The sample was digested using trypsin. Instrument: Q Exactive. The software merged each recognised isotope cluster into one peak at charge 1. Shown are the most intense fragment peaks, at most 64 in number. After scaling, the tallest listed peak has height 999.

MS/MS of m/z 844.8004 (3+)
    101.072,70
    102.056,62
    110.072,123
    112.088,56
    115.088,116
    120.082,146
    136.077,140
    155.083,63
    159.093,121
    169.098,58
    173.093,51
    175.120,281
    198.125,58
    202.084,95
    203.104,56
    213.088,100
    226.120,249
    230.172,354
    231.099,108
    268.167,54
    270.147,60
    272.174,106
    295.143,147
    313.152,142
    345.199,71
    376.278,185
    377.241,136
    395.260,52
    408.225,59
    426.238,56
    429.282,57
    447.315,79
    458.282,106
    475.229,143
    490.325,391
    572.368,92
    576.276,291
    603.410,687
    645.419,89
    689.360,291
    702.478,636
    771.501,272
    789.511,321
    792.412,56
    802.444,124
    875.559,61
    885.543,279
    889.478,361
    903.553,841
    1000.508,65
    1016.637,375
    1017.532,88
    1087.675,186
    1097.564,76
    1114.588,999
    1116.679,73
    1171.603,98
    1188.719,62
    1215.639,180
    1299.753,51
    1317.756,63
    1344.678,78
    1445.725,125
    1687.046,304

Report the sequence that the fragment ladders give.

The uncharged mass of the precursor at m/z 844.8004 (3+) is 2531.379 Da.

For the y series, read from the C-terminus and start from water plus a proton (19.018):
y1 175.120: +156.102 = R
y 475.229: +300.109 = a mass that would fit H + Y, or N + W
y 576.276: +101.047 = T
y 689.360: +113.084 = L/I
y 802.444: +113.084 = L/I
y 889.478: +87.034 = S
y 1017.532: +128.054 = Q
y 1114.588: +97.056 = P
y 1215.639: +101.051 = T
y 1344.678: +129.039 = E
y 1445.725: +101.047 = T
MH+ exceeds the last y ion by 1086.66, corresponding to a gap, not read here

b-ion series, N-terminus onward, starting at 1.007 (a proton):
b1 377.241: +376.234 = F with the terminal +229.16
b2 490.325: +113.084 = L/I
b3 603.410: +113.085 = L/I
b4 702.478: +99.068 = V
b5 789.511: +87.033 = S
b6 903.553: +114.042 = N
b7 1016.637: +113.084 = L/I
b8 1087.675: +71.038 = A
b9 1188.719: +101.044 = T
b10 1317.756: +129.037 = E

What the steps support is [+229.1629]-FLLVSNLATETPQSLLT(300.109 Da)R; they leave the rest open. L = Leu or Ile.

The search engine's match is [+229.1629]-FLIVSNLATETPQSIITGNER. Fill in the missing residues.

GNE accounts for the 300.109 gap (calc. 300.107).
Calculated mass 2531.380 Da; observed 2531.379 Da.

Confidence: confident
Marked peaks: 101.07: imm Q | 102.06: imm E | 112.09: imm R-NH3 | 120.08: imm F | 155.08: internal-AT-H2O | 173.09: internal-AT | 175.12: y(1)+ | 198.13: internal-PQ-CO | 202.08: internal-SN | 203.10: internal-TE-CO | 213.09: internal-TE-H2O | 226.12: internal-PQ | 230.17: tag ion | 231.10: internal-TE | 295.14: internal-PQS-H2O | 313.15: internal-PQS | 377.24: b(1)+ | 426.24: internal-PQSI | 475.23: y(4)+ | 490.33: b(2)+ | 576.28: y(5)+ | 603.41: b(3)+ | 689.36: y(6)+ | 702.48: b(4)+ | 771.50: b(5)-H2O+ | 789.51: b(5)+ | 802.44: y(7)+ | 875.56: a(6)+ | 885.54: b(6)-H2O+ | 889.48: y(8)+ | 903.55: b(6)+ | 1000.51: y(9)-NH3+ | 1016.64: b(7)+ | 1017.53: y(9)+ | 1087.68: b(8)+ | 1097.56: y(10)-NH3+ | 1114.59: y(10)+ | 1188.72: b(9)+ | 1215.64: y(11)+ | 1299.75: b(10)-H2O+ | 1317.76: b(10)+ | 1344.68: y(12)+ | 1445.73: y(13)+